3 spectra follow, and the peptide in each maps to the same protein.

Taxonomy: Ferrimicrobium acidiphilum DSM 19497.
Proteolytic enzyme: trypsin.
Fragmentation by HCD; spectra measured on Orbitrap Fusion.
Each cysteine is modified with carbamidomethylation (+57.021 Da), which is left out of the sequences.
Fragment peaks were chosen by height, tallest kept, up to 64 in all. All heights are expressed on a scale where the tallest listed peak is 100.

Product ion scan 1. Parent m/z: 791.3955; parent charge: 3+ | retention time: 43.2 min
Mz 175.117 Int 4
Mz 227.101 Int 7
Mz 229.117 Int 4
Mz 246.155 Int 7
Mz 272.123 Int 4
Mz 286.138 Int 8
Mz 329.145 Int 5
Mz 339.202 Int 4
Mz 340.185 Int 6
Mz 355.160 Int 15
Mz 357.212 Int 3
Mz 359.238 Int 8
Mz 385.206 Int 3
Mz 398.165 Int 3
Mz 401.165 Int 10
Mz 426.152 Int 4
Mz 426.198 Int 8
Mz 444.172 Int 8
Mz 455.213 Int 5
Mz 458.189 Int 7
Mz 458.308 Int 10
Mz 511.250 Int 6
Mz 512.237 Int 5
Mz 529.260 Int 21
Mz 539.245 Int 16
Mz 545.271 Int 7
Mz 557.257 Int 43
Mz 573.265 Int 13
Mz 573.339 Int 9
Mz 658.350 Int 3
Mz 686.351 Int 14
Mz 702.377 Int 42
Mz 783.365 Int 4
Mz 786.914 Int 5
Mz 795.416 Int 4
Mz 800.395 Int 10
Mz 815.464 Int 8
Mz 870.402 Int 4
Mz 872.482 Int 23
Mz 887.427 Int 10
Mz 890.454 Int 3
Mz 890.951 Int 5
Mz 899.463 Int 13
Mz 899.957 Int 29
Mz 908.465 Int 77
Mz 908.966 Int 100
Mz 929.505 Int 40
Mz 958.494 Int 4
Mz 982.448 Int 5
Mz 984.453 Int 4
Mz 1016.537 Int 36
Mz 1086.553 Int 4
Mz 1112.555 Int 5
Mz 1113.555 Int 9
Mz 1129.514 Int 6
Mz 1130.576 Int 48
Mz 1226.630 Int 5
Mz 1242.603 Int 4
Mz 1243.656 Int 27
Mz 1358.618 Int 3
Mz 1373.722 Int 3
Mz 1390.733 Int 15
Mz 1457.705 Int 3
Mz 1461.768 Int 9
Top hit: GDLDGVPEQAFLNSGGIEDVLAR
Certainty: secure
Next best: none in contention
Peaks accounted for: {"y_17^2 13C": 908.97, "y_17^2": 908.47, "y_11": 1130.58, "b_6": 557.26, "y_6": 702.38, "y_9": 929.51, "y_10": 1016.54, "y_17-NH3^2": 899.96, "y_12": 1243.66, "y_8": 872.48, "a_6": 529.26, "b_6-H2O": 539.25, "y_13": 1390.73, "internal-PEQ": 355.16, "internal-PEQAFL": 686.35, "internal-PEQAF": 573.27, "y_17-H2O^2": 899.46, "b_4": 401.17, "y_4": 458.31, "y_14": 1461.77, "y_11-NH3": 1113.56, "y_5": 573.34, "y_7": 815.46, "y_3": 359.24, "b_3": 286.14, "internal-PEQA": 426.20, "internal-PE": 227.10, "b_5": 458.19, "y_2": 246.16, "b_11": 1129.51, "y_11-H2O": 1112.56, "b_10": 982.45, "y_12-NH3": 1226.63, "y_15-NH3^2": 786.91, "internal-EQA": 329.15, "internal-DGV": 272.12, "y_15^2": 795.42, "internal-DL": 229.12, "y_1": 175.12, "b_12": 1242.60, "internal-LDGV": 385.21, "y_13-NH3": 1373.72}

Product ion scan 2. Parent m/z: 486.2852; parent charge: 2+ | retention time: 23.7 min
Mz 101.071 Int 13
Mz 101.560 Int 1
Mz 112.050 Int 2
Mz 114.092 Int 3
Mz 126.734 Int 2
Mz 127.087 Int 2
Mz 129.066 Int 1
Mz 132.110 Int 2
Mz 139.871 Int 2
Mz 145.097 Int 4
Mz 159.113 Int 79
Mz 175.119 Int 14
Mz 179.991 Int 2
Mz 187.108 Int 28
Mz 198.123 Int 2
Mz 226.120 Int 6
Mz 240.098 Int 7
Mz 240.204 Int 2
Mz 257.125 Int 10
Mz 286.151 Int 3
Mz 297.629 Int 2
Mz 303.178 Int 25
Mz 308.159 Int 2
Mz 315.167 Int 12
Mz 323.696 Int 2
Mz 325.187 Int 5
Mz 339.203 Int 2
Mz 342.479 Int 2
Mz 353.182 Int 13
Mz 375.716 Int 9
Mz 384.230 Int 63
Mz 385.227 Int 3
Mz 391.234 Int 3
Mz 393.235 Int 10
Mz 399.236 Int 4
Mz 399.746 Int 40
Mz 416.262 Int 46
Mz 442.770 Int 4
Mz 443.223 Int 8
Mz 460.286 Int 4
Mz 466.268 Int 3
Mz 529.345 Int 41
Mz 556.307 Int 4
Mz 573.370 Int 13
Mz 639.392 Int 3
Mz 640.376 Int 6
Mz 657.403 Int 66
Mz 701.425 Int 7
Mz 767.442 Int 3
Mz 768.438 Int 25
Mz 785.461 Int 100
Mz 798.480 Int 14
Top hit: SVQQILQR
Certainty: secure
Next best: none in contention
Peaks accounted for: {"y_6": 785.46, "a_2": 159.11, "y_5": 657.40, "y_3": 416.26, "y_4": 529.35, "b_2": 187.11, "y_6-NH3": 768.44, "y_2": 303.18, "y_1": 175.12, "imm(Q)": 101.07, "b_3": 315.17, "y_6^2": 393.24, "internal-QQ": 257.13, "b_4": 443.22, "y_5-NH3": 640.38, "y_3-NH3": 399.24, "b_5": 556.31, "y_7^2": 442.77, "y_2-NH3": 286.15}

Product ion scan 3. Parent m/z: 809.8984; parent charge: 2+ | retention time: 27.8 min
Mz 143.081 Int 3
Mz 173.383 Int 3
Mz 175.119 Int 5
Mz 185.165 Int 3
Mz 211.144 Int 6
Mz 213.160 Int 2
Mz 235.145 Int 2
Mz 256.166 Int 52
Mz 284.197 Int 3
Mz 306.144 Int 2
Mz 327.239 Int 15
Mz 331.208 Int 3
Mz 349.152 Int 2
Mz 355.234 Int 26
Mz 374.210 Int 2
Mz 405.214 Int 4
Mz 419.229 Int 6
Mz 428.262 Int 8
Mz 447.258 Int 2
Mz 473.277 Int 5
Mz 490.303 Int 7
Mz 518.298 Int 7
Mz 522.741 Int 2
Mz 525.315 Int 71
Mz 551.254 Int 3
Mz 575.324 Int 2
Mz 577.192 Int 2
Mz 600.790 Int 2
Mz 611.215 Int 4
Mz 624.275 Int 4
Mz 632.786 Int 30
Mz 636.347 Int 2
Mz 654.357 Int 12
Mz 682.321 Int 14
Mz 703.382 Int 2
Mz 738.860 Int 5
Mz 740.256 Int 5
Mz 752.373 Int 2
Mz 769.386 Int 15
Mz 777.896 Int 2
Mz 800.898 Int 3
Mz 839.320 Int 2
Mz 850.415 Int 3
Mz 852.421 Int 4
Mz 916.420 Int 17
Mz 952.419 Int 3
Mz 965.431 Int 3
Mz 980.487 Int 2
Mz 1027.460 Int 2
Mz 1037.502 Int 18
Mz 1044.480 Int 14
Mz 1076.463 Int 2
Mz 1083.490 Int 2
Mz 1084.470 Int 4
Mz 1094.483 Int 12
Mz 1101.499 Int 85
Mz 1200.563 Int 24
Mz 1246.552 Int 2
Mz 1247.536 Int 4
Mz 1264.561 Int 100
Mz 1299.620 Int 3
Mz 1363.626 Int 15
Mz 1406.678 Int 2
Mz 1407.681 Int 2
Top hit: AALVYGQM(+15.99)DEPPGVR
Certainty: secure
Next best: none in contention
Peaks accounted for: {"y_11": 1264.56, "y_10": 1101.50, "y_5": 525.32, "b_3": 256.17, "y_11^2": 632.79, "b_4": 355.23, "y_11-CH4SO": 1200.56, "y_10-CH4SO": 1037.50, "y_8": 916.42, "a_4": 327.24, "y_7": 769.39, "y_12": 1363.63, "y_9": 1044.48, "y_12^2": 682.32, "y_6": 654.36, "b_10": 1094.48, "y_4": 428.26, "b_5": 518.30, "a_5": 490.30, "y_13^2": 738.86, "y_1": 175.12, "y_11-NH3": 1247.54, "y_10-NH3": 1084.47, "y_11-NH3^2": 624.28, "y_8-CH4SO": 852.42, "y_10^2": 551.25, "internal-LV-CO": 185.17, "prec-H2O^2": 800.90, "internal-ALV": 284.20, "y_3": 331.21, "b_2": 143.08, "b_8": 850.42, "b_9": 965.43, "b_7": 703.38, "y_9^2": 522.74, "y_9-CH4SO": 980.49, "y_11-CH4SO^2": 600.79, "y_9-NH3": 1027.46, "y_10-H2O": 1083.49, "y_6-H2O": 636.35, "internal-LV": 213.16, "internal-YGQ": 349.15, "b_10-H2O": 1076.46, "prec-CH4SO^2": 777.90, "b_6": 575.32, "y_11-H2O": 1246.55, "internal-ALVY": 447.26}

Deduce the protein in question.
ATP synthase subunit beta (atpD1, A0A0D8FYN2).

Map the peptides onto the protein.
AALVYGQMDEPPGVR (222-236), SVQQILQR (380-387), GDLDGVPEQAFLNSGGIEDVLAR (454-476).

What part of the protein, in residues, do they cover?
Together they cover 46 out of 482 residues (10%).